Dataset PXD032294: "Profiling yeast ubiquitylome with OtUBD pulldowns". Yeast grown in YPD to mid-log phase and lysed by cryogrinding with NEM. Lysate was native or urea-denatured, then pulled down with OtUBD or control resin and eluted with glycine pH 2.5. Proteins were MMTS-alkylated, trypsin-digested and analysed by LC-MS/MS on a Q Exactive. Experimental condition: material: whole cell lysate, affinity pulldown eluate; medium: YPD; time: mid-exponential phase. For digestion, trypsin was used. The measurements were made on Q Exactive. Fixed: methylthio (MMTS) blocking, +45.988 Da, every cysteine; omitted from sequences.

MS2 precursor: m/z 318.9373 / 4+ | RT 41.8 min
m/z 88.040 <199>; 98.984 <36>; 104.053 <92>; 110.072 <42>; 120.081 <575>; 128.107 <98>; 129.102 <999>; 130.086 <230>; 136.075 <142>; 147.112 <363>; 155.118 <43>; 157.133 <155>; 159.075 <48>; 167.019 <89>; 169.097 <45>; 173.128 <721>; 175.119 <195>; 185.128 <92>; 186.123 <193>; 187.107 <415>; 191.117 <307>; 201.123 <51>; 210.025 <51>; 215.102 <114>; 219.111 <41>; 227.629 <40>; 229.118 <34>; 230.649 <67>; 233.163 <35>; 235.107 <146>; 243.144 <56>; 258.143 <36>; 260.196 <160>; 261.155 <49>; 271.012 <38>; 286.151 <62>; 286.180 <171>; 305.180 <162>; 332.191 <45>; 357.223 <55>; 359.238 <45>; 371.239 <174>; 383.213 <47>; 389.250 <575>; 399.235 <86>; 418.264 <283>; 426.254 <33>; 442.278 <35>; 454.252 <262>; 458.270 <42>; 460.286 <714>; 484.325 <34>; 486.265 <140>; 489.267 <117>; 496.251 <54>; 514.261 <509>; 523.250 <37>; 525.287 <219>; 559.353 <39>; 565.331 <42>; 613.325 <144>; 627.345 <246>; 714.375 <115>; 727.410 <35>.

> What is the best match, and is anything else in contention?
SIREIDVAGGKK
Conf.: high

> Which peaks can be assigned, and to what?
- 129.10: y1-H2O
- 173.13: a2
- 460.29: y5
- 389.25: y4
- 514.26: REID internal
- 147.11: y1
- 130.09: y1-NH3
- 88.04: imm(D)
- 371.24: y4-H2O
- 486.27: b4
- 714.38: b6
- 399.24: IRE internal
- 230.65: y5^2+
- 243.14: GGK internal
- 357.22: b3
- 201.12: b2
- 458.27: a4
- 559.35: y6

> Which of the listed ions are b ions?
b2, b3, b4 and b6.